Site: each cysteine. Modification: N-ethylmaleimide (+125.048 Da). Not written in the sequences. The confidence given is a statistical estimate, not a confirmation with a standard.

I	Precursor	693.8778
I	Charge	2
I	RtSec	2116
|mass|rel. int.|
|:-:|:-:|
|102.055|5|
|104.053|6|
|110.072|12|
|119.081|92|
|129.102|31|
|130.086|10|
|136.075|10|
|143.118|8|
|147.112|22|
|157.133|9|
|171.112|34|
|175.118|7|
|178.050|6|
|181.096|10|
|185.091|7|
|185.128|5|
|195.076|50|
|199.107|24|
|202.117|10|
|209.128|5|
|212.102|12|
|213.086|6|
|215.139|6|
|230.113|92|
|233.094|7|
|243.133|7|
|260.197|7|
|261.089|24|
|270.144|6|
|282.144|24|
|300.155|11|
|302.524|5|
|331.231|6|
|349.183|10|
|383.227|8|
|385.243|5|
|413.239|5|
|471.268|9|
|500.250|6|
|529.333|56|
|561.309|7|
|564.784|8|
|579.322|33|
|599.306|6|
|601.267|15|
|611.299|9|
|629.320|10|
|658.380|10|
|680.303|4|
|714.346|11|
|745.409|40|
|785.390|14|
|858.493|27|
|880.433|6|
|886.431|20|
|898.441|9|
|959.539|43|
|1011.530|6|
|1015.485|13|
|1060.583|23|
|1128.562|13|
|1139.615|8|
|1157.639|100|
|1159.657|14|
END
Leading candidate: TQPTTLSEPTAIK (0.99)
Mods: none | Molecular formula: C60H103N15O22 | Calculated mass: 1385.7402 Da | Mass error: +0.6 ppm | Bond coverage: 10 of 12 | Organism: Rattus norvegicus | Order not fixed by the main ion series: T1-Q2, P9-T10
Peak assignments: 147.11 = y1, 260.20 = y2, 331.23 = y3, 529.33 = y5, 658.38 = y6, 745.41 = y7, 858.49 = y8, 959.54 = y9, 1060.58 = y10, 1157.64 = y11, 579.32 = y11++, 230.11 = b2, 129.10 = y1-H2O, 130.09 = y1-NH3, 471.27 = y9-H2O++, 212.10 = b2-H2O, 213.09 = b2-NH3, 202.12 = a2, 157.13 = internal AI-CO, 171.11 = internal PT-CO, 181.10 = internal PT-H2O, 185.13 = internal AI, 199.11 = internal PT, 215.14 = internal TL, 270.14 = internal PTA, 282.14 = internal PTT-H2O, 300.16 = internal PTT, 383.23 = internal PTAI, 413.24 = internal PTTL, 102.06 = immonium E

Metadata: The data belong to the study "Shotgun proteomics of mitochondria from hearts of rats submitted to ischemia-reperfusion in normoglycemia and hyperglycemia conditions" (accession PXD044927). Biological source: Rattus norvegicus. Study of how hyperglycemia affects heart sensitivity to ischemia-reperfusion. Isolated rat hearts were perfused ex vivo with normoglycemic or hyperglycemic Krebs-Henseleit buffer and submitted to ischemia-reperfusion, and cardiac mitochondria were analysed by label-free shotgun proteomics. Sample details: material: cardiac mitochondria; treatment: ex vivo ischemia-reperfusion; medium: hyperglycemic Krebs-Henseleit buffer. Protein cleavage by trypsin. The instrument was Q Exactive HF.